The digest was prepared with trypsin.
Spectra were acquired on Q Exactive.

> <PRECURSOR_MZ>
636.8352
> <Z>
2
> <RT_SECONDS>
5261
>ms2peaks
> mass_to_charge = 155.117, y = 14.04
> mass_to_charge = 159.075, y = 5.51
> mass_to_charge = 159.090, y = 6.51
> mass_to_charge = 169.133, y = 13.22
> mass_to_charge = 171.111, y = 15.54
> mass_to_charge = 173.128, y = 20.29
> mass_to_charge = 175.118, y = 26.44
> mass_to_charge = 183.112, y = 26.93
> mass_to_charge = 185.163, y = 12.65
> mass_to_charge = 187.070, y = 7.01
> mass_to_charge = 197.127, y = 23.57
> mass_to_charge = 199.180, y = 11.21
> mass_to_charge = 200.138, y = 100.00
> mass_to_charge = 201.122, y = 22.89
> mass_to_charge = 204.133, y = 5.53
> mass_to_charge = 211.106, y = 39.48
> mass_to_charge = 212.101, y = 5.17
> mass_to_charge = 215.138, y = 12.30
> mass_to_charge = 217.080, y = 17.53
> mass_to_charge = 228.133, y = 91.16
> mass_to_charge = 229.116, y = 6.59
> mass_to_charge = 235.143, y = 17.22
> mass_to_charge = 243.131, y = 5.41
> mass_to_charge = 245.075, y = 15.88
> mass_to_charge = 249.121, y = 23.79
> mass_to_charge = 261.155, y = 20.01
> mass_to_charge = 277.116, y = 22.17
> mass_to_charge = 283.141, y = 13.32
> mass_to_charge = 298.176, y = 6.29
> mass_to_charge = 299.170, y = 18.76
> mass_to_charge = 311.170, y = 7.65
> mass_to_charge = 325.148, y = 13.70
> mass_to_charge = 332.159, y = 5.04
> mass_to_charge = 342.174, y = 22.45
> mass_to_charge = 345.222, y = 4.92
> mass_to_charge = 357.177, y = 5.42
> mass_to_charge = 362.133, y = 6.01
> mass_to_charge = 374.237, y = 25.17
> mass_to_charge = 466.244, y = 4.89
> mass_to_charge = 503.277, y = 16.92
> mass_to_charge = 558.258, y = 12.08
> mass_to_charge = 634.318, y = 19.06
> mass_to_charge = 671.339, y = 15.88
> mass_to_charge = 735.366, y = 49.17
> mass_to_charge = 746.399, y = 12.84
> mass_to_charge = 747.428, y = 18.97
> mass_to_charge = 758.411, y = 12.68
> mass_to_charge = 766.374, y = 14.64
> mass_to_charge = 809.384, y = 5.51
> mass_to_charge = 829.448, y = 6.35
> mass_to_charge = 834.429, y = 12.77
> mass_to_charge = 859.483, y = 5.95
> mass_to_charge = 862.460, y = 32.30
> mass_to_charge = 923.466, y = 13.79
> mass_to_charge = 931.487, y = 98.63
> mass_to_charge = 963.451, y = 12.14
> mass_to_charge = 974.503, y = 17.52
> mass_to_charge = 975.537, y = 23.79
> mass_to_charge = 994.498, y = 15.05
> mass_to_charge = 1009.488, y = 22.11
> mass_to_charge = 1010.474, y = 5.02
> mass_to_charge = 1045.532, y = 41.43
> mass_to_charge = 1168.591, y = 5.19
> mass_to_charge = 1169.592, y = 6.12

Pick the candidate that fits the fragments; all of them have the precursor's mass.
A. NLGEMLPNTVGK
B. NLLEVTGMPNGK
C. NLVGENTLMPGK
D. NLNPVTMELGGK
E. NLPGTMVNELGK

D.

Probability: 99%
Assignments:
204.133: y2 +GK
261.155: y3 +G
374.237: y4 +L
503.277: y5 +E
634.318: y6 +M
735.366: y7 +T
834.429: y8 +V
931.487: y9 +P
466.244: y9++
1045.532: y10 +N
228.133: b2 +NL
342.174: b3 +N
211.106: b2-NH3
325.148: b3-NH3
994.498: b9-H2O
200.138: a2
169.133: internal PV-CO
171.111: internal LG
173.128: internal VT-CO
183.112: internal VT-H2O
197.127: internal PV
201.122: internal VT
212.101: internal NP
215.138: internal EL-CO
243.131: internal EL
298.176: internal PVT
311.170: internal NPV
332.159: internal VTM
357.177: internal ELGG
362.133: internal TME
558.258: internal PVTME
671.339: internal PVTMEL